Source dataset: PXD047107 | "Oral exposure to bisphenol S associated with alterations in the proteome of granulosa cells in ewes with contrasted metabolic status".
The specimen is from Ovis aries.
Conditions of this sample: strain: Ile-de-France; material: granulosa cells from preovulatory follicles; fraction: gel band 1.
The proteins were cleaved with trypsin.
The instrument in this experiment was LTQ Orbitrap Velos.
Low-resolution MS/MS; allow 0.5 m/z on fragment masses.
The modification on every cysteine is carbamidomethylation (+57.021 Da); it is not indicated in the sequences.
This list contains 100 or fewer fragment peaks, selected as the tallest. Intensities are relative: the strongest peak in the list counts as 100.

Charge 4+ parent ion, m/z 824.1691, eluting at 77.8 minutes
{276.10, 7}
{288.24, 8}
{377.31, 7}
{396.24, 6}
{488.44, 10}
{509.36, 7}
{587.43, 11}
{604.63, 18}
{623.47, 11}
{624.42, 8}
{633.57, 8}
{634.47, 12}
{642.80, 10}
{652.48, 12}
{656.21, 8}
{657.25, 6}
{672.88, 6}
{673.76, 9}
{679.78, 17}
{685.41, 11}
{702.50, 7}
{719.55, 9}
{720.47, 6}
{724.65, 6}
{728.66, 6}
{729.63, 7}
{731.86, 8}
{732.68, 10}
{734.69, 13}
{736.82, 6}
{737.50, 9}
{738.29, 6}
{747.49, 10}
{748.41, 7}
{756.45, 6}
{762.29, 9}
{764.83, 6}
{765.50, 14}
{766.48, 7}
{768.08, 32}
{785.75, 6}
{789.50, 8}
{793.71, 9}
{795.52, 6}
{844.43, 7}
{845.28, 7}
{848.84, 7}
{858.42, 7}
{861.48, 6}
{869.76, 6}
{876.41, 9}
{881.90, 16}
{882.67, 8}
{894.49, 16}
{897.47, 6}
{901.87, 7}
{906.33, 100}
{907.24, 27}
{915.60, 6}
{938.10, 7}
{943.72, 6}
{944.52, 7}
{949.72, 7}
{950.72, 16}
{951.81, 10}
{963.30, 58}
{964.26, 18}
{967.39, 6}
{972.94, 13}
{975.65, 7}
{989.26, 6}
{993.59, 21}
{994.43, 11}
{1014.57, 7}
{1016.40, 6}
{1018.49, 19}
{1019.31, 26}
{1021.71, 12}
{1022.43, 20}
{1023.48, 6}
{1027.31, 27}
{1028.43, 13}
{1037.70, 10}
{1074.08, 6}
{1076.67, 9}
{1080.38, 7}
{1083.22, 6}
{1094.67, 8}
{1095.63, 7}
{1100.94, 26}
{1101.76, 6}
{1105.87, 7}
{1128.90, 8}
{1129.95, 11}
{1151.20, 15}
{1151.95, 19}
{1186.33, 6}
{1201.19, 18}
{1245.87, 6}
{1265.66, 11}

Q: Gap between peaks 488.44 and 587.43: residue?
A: Delta = 98.99; match: valine (V) (residue mass 99.07).

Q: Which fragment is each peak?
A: 488.44 -> y4, 587.43 -> y5, 604.63 -> y16(3+), 623.47 -> y11(2+), 642.80 -> y17(3+), 652.48 -> b5, 685.41 -> y18(3+) or b11(2+), 724.65 -> y6, 747.49 -> b6-H2O, 765.50 -> b6, 766.48 -> b6 13C, 768.08 -> y20(3+), 793.71 -> y14(2+), 876.41 -> b7-H2O, 881.90 -> y23(3+), 894.49 -> b7, 906.33 -> y16(2+), 950.72 -> y8, 951.81 -> y8 13C, 963.30 -> y17(2+), 972.94 -> y25(3+), 993.59 -> b8, 994.43 -> b8 13C, 1027.31 -> y18(2+), 1037.70 -> y9, 1076.67 -> b9-H2O, 1094.67 -> b9, 1095.63 -> b9 13C, 1100.94 -> y19(2+), 1151.20 -> y20(2+), 1245.87 -> y11, 1265.66 -> y22(2+)

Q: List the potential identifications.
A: ACFSWIEVTFQNPQLQVHASPEHVVITR
Reliability: 0.99
Runners-up: none

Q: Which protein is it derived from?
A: Inter-alpha-trypsin inhibitor heavy chain H4 (JEQ12_008387, A0A835ZW72), residues 752 to 779 (other genes whose proteins hold it: 1).

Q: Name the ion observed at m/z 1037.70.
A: The signal at m/z 1037.70 corresponds to y9, namely the last 9 residues (SPEHVVITR), charge 1+.